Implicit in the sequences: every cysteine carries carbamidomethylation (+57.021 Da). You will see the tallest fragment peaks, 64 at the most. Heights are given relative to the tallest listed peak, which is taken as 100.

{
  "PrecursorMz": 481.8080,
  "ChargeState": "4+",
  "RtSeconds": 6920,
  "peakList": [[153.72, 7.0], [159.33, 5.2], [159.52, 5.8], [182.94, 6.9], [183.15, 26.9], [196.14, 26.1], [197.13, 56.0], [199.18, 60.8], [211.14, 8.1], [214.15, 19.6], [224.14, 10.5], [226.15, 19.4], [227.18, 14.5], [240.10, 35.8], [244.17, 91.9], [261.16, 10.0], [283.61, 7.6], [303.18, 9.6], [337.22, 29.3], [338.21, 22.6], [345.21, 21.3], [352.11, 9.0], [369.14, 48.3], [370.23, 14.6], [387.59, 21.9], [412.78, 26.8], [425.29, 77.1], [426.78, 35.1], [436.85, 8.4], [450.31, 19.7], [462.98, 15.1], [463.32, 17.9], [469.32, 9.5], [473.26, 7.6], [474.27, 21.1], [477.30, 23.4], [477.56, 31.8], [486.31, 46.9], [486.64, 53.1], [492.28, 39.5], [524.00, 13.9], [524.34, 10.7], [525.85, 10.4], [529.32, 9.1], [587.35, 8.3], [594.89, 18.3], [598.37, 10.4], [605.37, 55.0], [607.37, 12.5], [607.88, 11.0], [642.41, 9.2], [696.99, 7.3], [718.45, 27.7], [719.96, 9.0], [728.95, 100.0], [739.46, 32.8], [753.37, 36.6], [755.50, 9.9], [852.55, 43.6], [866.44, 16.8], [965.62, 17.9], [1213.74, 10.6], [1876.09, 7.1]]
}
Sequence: QILLPFRKPLIIFTPK (probable)
Order not shown by the fragments: Q1-L3, P5-L10, P15-K16
Fragment annotation:
| m/z | ion |
|---|---|
| 244.17 | y2 |
| 345.21 | y3 |
| 492.28 | y4 |
| 605.37 | y5 |
| 303.18 | y5^2+ |
| 718.45 | y6 |
| 728.95 | y12^2+ |
| 486.31 | y12^3+ |
| 524.00 | y13^3+ |
| 226.15 | y2-H2O |
| 474.27 | y4-H2O |
| 587.35 | y5-H2O |
| 598.37 | y10-NH3^2+ |
| 719.96 | y12-H2O^2+ |
| 224.14 | b2-H2O |
| 337.22 | b3-H2O |
| 338.21 | b3-NH3 |
| 450.31 | b4-H2O |
| 594.89 | b10-H2O^2+ |
| 214.15 | a2 |
| 477.30 | p-H2O^4+ |
| 183.15 | int(LP-CO) |
| 199.18 | int(IL-CO) |
| 211.14 | int(LP) |
| 227.18 | int(IL) |
| 261.16 | int(IF) |
| 739.46 | int(PFRKPL) |
| 477.56 | p-H2O^4+ 13C |
| 486.64 | y12^3+ 13C |

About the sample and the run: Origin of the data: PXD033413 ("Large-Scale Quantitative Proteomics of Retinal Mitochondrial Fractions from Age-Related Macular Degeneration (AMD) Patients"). The biological material was derived from Homo sapiens. Sample details: material: retinal pigment epithelium, organelle-enriched fraction; clinical group: no AMD (Minnesota Grading System stage 1). The digestion used trypsin. Acquisition instrument: Orbitrap Fusion Lumos.